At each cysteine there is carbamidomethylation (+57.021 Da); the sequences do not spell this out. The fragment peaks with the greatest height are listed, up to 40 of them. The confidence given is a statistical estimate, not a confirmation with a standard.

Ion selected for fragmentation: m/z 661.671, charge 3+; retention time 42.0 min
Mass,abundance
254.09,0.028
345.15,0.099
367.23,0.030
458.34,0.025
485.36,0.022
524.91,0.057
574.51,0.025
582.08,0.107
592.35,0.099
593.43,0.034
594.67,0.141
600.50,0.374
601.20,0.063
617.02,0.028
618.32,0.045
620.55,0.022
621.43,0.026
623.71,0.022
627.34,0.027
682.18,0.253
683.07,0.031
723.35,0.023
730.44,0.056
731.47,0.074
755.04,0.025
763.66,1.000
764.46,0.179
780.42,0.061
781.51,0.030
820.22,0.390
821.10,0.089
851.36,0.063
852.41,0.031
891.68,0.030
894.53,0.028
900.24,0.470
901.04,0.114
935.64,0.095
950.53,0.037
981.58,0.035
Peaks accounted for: 618.32 -> y5; 524.91 -> y9^2; 582.08 -> y10^2; 682.18 -> y12^2; 763.66 -> y13^2; 820.22 -> y14^2; 900.24 -> y15^2; 600.50 -> y15^3; 345.15 -> b3; 458.34 -> b4; 621.43 -> b5; 594.67 -> y15-H2O^3 or y15-NH3^3; 935.64 -> y16^2 or b8
Peptide call: LACIYSLNNQTSSDKIR
Certainty: 0.90
Modifications: only the fixed ones
Intensity explained: 70%
Backbone bonds with an ion: 7 of 16
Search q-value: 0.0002
Protein: Vacuolar protein sorting-associated protein 45 (VPS45, P38932)
Location: 400-416
Taxon: Saccharomyces cerevisiae
Order taken from the database: L1-A2, S6-L7, N9-S12, S13-R17

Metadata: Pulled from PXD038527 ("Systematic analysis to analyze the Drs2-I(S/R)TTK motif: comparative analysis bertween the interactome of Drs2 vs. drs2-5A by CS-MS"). Material from Saccharomyces cerevisiae was analysed. Experimental condition: material: cells; treatment: DSSO crosslinking 2.5 mM; extract: GFP-Trap pull-down. Digestion: trypsin. Spectra from LTQ Orbitrap Velos, fragmentation method CID. Fragment tolerance: 0.5 m/z.